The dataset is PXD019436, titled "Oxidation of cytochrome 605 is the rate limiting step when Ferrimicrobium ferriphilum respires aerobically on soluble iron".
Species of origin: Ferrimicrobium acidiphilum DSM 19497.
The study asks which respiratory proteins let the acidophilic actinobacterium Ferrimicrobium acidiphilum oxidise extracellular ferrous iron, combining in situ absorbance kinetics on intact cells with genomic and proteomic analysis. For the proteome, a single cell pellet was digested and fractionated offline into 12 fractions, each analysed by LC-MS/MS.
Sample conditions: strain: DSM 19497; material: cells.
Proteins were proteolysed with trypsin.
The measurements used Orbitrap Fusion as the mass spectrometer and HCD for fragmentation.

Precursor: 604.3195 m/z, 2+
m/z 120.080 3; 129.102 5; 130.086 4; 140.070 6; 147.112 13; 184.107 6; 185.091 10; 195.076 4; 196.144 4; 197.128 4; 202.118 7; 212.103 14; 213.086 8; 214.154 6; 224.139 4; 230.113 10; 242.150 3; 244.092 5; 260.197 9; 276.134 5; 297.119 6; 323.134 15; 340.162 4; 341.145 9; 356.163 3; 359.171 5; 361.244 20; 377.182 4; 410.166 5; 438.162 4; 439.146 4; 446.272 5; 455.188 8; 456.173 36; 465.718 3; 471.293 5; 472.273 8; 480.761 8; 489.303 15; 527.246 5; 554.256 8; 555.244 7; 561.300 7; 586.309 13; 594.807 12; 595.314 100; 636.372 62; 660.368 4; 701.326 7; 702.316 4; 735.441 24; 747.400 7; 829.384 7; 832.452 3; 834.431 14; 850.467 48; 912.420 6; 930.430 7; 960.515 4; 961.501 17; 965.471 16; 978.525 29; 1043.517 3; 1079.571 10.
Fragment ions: y1 +K at 147.11, y2 +L at 260.20, y3 +T at 361.24, y4 +Q at 489.30, y5 +F at 636.37, y6 +V at 735.44, y7 +D at 850.47, y8 +Q at 978.53, y9 +T at 1079.57, b2 +QT at 230.11, y1-H2O at 129.10, y1-NH3 at 130.09, y4-H2O at 471.29, y4-NH3 at 472.27, y7-H2O at 832.45, y8-H2O at 960.52, y8-NH3 at 961.50, y8-H2O²⁺ at 480.76, b2-H2O at 212.10, b2-NH3 at 213.09, b3-H2O at 340.16, b3-NH3 at 341.15, b4-H2O at 455.19, b4-NH3 at 456.17, b5-H2O at 554.26, b5-NH3 at 555.24, b6-H2O at 701.33, b6-NH3 at 702.32, b7-H2O at 829.38, b8-H2O at 930.43, b9-H2O at 1043.52, a2 at 202.12, prec-H2O²⁺ at 595.31, internal QD at 244.09, internal FQ at 276.13, internal FQT-H2O at 359.17, internal FQT at 377.18, imm F at 120.08
Proposed sequence: QTQDVFQTLK
Confidence: 0.99
Runners-up: n/a
Modifications: none | Theoretical neutral mass: 1206.6245 Da | Precursor error: -0.0 ppm | Share of listed intensity explained: 76% | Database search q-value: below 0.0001 | Protein: Isocitrate dehydrogenase [NADP] (icd1, A0A0D8FWG7) | Species: Ferrimicrobium acidiphilum | Observed mass: 1206.624 Da
Looks chimeric with: QLMSSVDASLR/2 at m/z 603.81, with b2 at 242.15, y4 at 446.27, y5 at 561.30, y6 at 660.37, y7 at 747.40, y8 at 834.43, y9 at 965.47